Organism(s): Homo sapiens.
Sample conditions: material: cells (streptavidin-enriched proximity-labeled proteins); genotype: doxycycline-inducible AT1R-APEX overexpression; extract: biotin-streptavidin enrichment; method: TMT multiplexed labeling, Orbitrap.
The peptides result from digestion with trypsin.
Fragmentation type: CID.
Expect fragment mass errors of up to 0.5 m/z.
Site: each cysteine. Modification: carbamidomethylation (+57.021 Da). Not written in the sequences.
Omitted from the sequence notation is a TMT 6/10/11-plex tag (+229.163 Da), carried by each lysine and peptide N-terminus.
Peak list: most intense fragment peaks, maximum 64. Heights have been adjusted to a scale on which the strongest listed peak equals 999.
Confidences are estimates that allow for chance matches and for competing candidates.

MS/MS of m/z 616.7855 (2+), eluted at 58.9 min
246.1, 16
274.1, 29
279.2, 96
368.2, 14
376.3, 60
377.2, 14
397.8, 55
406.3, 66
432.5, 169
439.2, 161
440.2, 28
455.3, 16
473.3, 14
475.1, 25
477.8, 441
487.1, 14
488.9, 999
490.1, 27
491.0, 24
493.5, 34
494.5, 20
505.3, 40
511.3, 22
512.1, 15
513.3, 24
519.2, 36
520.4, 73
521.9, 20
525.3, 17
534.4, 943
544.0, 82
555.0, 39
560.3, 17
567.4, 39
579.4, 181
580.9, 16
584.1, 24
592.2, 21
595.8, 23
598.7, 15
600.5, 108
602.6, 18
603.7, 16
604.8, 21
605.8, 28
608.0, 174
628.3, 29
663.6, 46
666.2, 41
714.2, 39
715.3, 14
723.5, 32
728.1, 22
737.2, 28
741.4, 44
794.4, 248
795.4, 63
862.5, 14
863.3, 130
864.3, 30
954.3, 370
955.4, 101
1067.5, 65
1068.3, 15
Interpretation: ECFGACLF (prob. 99%)
Modifications: only the fixed ones | Elemental formula: C52[13C]4H82N11[15N]O15S2 | Calculated mass: 1231.5569 Da | Error: -0.3 ppm | Backbone bonds with an ion: 6 of 7 | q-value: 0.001 | Protein match: Clathrin heavy chain 1 (CLTC, Q00610) | Protein's organism: Homo sapiens | Observed mass: 1231.556 Da | Residues whose order the peaks leave open: E1-C2
Annotation: 279.2 -> y2; 439.2 -> y3; 440.2 -> y3 isotope; 519.2 -> b2; 567.4 -> y5; 608.0 -> precursor-H2O(2+); 666.2 -> b3; 723.5 -> b4; 794.4 -> b5; 795.4 -> b5 isotope; 954.3 -> b6; 955.4 -> b6 isotope; 1067.5 -> b7; 1068.3 -> b7 isotope